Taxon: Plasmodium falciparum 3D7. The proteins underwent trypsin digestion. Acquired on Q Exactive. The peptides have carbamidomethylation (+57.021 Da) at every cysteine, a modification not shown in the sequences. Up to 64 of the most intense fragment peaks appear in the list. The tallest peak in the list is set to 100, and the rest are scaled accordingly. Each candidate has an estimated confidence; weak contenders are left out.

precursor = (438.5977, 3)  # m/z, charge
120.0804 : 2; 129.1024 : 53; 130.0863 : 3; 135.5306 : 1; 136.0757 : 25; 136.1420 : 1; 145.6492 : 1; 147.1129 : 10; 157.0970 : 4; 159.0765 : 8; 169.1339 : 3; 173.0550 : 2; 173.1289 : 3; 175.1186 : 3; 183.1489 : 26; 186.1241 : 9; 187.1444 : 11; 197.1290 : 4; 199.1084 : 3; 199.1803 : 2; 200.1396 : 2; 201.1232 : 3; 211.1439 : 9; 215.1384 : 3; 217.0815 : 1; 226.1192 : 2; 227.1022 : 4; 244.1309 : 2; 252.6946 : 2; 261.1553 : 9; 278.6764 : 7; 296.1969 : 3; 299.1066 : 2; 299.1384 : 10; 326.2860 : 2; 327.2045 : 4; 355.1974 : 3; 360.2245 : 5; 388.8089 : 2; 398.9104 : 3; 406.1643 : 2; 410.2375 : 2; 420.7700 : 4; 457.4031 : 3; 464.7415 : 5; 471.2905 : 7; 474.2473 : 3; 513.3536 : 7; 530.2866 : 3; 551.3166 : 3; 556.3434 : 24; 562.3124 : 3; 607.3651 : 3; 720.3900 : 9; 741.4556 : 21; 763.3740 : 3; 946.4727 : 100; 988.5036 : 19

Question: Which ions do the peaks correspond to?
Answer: {"y1": 147.11, "y2": 261.16, "y3": 360.22, "y5": 556.34, "y5++": 278.68, "y7": 741.46, "y8++": 420.77, "y9++": 471.29, "b2": 159.08, "y1-H2O": 129.10, "y1-NH3": 130.09, "y2-NH3": 244.13, "b4-H2O": 355.20, "int(PVV)": 296.20, "int(PVVN)": 410.24}

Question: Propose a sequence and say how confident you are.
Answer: TGTLTVGKPVVNK, 99%

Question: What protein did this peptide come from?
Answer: Copper-transporting ATPase (PF3D7_0904900, Q8I3A0), residues 1943 to 1955.

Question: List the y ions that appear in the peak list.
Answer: y1, y2, y3, y5, y7, y8 and y9.

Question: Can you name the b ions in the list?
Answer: b2.

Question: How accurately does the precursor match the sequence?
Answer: Theory gives m/z 438.5978; the error is then -0.1 ppm.